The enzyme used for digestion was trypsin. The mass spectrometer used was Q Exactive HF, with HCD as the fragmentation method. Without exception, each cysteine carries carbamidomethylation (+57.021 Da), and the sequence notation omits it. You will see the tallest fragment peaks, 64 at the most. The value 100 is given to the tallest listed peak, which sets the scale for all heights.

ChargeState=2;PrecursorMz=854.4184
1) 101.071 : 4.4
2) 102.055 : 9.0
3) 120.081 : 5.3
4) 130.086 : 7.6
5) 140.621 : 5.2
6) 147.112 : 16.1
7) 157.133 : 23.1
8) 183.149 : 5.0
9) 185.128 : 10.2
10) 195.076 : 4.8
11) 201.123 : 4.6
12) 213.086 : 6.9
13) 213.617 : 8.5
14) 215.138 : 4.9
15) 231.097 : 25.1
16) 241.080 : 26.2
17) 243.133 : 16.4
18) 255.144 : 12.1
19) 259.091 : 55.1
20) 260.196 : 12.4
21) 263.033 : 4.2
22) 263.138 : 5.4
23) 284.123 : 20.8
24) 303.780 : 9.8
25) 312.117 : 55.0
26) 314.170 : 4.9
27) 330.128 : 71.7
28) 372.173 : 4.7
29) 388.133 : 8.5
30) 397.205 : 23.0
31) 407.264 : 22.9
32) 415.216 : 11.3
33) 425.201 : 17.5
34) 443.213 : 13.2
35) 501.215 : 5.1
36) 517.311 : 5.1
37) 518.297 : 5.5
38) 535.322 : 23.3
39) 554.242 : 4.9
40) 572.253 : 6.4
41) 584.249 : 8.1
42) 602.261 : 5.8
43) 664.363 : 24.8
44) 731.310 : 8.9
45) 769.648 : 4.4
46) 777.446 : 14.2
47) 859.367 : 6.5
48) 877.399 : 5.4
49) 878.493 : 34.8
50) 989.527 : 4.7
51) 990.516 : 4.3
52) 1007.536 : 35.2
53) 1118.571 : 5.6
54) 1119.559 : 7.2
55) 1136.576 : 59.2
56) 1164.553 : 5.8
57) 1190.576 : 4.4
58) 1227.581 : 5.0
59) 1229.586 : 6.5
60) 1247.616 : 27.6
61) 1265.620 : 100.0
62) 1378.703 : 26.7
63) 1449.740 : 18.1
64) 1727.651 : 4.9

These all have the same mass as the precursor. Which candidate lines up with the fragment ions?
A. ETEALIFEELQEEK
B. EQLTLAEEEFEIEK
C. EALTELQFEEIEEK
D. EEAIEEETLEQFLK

EEAIEEETLEQFLK, option D. Matched b and y ions: 2 for A, 2 for B, 4 for C and 16 for D.

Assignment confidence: 99%
Peak annotations:
101.071,immonium Q
102.055,a1
120.081,immonium F
130.086,y1-NH3
147.112,y1
157.133,internal AI-CO
185.128,internal AI
215.138,internal TL
231.097,a2
241.080,b2-H2O
243.133,internal IE
259.091,b2
260.196,y2
312.117,b3-H2O
314.170,internal EAI
330.128,b3
372.173,internal IEE
388.133,internal EEE
407.264,y3
415.216,a4
425.201,b4-H2O
443.213,b4
501.215,internal IEEE
517.311,y4-H2O
518.297,y4-NH3
535.322,y4
554.242,b5-H2O
572.253,b5
664.363,y5
777.446,y6
878.493,y7
989.527,y8-H2O
990.516,y8-NH3
1007.536,y8
1118.571,y9-H2O
1119.559,y9-NH3
1136.576,y9
1247.616,y10-H2O
1265.620,y10
1378.703,y11
1449.740,y12